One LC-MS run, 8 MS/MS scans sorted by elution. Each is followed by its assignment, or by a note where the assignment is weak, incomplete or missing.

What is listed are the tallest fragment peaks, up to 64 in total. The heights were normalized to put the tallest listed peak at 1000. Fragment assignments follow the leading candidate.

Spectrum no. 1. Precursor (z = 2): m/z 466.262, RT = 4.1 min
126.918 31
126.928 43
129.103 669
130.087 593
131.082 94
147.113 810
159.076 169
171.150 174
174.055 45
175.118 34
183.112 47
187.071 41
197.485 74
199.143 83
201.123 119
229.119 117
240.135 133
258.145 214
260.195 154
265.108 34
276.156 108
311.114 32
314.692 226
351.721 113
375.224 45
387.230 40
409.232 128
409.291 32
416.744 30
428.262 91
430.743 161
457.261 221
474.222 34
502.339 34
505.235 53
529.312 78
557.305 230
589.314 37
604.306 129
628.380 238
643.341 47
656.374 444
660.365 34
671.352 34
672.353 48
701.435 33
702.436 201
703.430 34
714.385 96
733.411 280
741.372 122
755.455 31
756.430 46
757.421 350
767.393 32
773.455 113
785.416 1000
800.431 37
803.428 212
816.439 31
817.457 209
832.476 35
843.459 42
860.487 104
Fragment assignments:
y1: 147.113
y2: 276.156
y3: 375.224
y5: 660.365
y6: 773.455
y6++: 387.230
y7: 860.487
y7++: 430.743
b2: 159.076
b4: 428.262
b5: 557.305
b6: 656.374
b7: 785.416
y1-H2O: 129.103
y1-NH3: 130.087
y2-H2O: 258.145
y5-NH3: 643.341
y6-NH3: 756.430
y7-NH3: 843.459
a2: 131.082
a5: 529.312
a6: 628.380
a7: 757.421
precursor-H2O++: 457.261
internal SL-H2O: 183.112
internal SL: 201.123
internal EV: 229.119
Peptide: ASLREVEK
Posterior probability: 95%

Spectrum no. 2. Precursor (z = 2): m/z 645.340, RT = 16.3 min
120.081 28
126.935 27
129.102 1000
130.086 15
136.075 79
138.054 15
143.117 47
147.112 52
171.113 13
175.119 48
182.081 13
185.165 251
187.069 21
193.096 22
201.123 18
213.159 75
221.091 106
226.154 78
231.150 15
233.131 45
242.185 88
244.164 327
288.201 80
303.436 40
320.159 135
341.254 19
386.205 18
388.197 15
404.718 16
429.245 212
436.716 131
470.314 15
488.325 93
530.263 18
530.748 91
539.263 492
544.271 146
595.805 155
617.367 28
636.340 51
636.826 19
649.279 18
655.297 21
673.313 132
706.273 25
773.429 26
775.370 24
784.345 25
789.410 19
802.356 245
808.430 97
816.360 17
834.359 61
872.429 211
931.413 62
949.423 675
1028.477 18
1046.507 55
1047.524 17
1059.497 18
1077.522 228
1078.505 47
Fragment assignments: none
Peptide: no peptide assigned

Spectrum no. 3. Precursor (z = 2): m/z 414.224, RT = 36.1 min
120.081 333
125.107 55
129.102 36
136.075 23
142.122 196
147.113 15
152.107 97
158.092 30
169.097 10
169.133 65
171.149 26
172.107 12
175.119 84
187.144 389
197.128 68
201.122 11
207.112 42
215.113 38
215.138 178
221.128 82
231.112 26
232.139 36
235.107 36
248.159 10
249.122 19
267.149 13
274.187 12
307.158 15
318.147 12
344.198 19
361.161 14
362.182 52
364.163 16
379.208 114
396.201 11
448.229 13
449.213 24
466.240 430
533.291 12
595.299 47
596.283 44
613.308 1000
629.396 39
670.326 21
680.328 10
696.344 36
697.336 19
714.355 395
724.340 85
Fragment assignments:
y1: 175.119
y2: 232.139
y3: 379.208
y4: 466.240
y5: 613.308
y5++: 307.158
y6: 714.355
b2: 215.138
y1-NH3: 158.092
y2-NH3: 215.113
y3-NH3: 362.182
y4-H2O: 448.229
y4-NH3: 449.213
y5-H2O: 595.299
y5-NH3: 596.283
y6-H2O: 696.344
b2-H2O: 197.128
b3-H2O: 344.198
a2: 187.144
internal FS-CO: 207.112
internal TF-CO: 221.128
internal TF-H2O: 231.112
internal FS: 235.107
internal TF: 249.122
Imm-F: 120.081
Peptide: LTFSFGR
Posterior probability: 95%

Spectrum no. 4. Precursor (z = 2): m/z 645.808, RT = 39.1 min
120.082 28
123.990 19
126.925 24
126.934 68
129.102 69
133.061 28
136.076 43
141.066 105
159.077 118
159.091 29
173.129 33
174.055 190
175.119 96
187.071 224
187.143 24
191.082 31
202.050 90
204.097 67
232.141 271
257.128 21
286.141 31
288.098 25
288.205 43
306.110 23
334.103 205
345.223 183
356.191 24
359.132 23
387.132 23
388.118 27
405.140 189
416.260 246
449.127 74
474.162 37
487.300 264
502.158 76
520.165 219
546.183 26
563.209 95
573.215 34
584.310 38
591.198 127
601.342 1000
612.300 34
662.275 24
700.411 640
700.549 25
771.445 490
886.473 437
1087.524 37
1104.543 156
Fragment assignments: none
Peptide: unidentified

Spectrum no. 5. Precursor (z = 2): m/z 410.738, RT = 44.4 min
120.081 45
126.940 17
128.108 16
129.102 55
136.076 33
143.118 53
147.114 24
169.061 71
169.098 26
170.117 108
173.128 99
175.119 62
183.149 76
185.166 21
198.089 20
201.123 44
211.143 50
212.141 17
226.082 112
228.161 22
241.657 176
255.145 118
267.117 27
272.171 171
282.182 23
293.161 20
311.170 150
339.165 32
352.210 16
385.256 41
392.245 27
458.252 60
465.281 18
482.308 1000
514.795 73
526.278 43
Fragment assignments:
y1: 175.119
y3: 385.256
y4: 482.308
y4++: 241.657
b2: 226.082
b3: 339.165
y4-NH3: 465.281
a2: 198.089
a3: 311.170
internal LP-CO: 183.149
internal LP: 211.143
Peptide: [Gln->pyro-Glu]-QNLPPLR
Posterior probability: 40%
Next best: other (prob. 60%)

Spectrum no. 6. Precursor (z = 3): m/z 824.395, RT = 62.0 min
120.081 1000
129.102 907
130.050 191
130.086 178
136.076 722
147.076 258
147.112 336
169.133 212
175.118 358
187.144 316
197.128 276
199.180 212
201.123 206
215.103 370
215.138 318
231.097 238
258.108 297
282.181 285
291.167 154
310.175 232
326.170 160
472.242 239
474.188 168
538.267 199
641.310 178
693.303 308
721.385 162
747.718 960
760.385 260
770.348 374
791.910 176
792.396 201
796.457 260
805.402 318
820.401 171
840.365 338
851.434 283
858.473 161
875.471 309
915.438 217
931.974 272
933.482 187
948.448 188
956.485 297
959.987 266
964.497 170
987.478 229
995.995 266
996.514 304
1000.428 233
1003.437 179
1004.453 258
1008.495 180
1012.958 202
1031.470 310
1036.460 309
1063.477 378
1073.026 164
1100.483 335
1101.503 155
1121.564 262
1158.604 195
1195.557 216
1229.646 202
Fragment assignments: none
Peptide: not identified

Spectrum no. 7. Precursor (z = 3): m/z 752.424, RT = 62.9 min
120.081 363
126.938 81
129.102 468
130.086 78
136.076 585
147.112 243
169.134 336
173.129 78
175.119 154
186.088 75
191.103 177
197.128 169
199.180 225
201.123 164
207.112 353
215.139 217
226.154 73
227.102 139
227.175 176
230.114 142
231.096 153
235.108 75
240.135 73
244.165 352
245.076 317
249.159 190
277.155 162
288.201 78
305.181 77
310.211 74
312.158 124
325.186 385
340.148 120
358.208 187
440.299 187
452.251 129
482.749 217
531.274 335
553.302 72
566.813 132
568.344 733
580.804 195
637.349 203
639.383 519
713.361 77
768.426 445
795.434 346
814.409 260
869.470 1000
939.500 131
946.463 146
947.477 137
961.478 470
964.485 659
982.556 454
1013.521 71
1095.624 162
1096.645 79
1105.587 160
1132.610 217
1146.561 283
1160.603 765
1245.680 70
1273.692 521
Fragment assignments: none
Peptide: no confident match

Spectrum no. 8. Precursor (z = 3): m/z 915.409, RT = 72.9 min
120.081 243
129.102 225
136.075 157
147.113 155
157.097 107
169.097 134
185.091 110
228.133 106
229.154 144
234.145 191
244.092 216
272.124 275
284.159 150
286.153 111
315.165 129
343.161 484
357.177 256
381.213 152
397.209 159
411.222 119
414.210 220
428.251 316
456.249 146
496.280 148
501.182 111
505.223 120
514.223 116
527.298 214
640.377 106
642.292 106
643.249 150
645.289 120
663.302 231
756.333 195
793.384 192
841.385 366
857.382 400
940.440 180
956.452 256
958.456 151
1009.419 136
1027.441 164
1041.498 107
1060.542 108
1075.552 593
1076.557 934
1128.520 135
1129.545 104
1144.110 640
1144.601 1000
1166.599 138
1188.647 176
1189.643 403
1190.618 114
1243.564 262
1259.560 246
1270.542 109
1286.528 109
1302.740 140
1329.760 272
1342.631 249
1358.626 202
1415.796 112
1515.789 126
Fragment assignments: none
Peptide: no reliable match

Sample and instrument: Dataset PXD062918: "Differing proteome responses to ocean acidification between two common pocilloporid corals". This sample is of Stylophora pistillata origin. Experimental condition: material: whole body tissue; treatment: seawater pCO2 ~940 ppm; time: 62 days; medium: seawater at 28 C; method: Q Exactive HF, label-free. Digestion of the proteins employed trypsin. Fragmentation was carried out by HCD.